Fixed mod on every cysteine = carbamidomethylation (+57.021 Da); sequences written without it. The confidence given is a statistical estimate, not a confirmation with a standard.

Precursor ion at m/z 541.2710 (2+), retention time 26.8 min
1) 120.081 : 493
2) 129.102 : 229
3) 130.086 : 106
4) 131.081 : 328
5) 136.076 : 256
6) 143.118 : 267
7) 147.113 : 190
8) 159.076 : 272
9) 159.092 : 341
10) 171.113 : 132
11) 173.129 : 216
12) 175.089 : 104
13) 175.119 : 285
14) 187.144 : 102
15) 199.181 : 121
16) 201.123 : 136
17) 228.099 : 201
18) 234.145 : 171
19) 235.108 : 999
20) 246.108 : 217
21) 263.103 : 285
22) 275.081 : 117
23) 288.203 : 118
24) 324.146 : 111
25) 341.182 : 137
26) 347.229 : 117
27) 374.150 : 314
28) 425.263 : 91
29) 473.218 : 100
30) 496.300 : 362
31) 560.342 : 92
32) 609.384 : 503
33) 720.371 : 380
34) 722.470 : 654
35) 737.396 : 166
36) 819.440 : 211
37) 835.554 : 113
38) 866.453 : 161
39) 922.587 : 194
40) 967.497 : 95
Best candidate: DFVCNVISK - secure, 99%
Elemental formula: C47H76N12O15S
Mass error: +0.1 ppm
Bonds covered: 6 of 8
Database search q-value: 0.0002
Source protein: CP2J2 protein (A0A8V1A6M7)
Protein positions: 249-257
Protein's organism: Gallus gallus
Labelled peaks:
120.081: immonium F
129.102: y1-H2O
130.086: y1-NH3
147.113: y1
234.145: y2
235.108: a2
263.103: b2
347.229: y3
374.150: internal VCN
473.218: internal VCNV
560.342: y5
720.371: y6
819.440: y7
Probably co-isolated: SASILIAHLR (2+), giving b2 159.076, y1 175.119, b3 246.108, y2 288.203, y3 425.263, y4 496.300, y5 609.384, y6 722.470, y7 835.554, y8 922.587

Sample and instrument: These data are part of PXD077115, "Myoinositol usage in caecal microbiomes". Species sampled: Gallus gallus. Sample conditions: material: enrichment culture cell pellet from caecal digesta; treatment: 13C-labelled myo-inositol, 1 mM; dose: 1 mM; time: 8 hour incubation; medium: anaerobic minimal medium, 39 °C. Proteins were subjected to digestion with trypsin. Fragmentation was carried out by HCD, with Q Exactive HF as the instrument.